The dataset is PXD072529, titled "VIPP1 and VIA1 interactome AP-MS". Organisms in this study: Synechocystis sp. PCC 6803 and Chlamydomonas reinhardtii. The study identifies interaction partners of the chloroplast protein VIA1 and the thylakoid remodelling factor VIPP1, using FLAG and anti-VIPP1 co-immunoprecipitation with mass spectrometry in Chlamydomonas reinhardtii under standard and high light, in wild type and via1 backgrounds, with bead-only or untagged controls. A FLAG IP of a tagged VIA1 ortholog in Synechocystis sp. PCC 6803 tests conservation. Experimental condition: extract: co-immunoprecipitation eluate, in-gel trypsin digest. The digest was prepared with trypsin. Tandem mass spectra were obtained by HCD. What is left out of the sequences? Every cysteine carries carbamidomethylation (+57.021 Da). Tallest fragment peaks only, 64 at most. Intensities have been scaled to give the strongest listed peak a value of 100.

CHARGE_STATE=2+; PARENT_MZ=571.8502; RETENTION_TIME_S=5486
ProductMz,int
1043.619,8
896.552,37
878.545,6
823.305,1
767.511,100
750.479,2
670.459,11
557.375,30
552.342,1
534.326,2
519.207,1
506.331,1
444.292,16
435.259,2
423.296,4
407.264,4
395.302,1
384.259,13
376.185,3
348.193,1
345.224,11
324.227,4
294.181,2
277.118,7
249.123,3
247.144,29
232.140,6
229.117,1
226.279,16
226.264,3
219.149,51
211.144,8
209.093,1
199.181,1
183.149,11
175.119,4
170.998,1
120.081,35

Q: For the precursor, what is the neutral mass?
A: 1141.686 Da, found by subtracting 1.00728 from the m/z and multiplying the difference by 2.

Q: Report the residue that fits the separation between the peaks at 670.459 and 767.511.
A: The gap equals 97.052 and corresponds to proline (P), which has a residue mass of 97.053.

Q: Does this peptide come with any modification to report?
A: No modification to report.

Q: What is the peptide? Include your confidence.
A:
1) VFEPILVIGR	almost certain

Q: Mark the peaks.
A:
120.081: F immonium
175.119: y1
183.149: int. PI-CO
211.144: int. PI
219.149: a2
232.140: y2
247.144: b2
249.123: int. FE-CO
277.118: int. FE
324.227: int. PIL
345.224: y3
348.193: a3
376.185: b3
384.259: y7 2+
423.296: int. PILV
444.292: y4
557.375: y5
670.459: y6
750.479: y7-NH3
767.511: y7
878.545: y8-H2O
896.552: y8
1043.619: y9

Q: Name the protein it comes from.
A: Small ribosomal subunit protein uS9c (CHLRE_13g573351v5, A8HSU7, Chlamydomonas reinhardtii), residues 47 to 56.

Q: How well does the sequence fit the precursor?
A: The calculated m/z equals 571.8502; accordingly, the error equals -0.1 ppm.

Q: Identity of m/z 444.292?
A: The identity of the m/z 444.292 peak is y4: the last 4 residues (VIGR), charge 1+.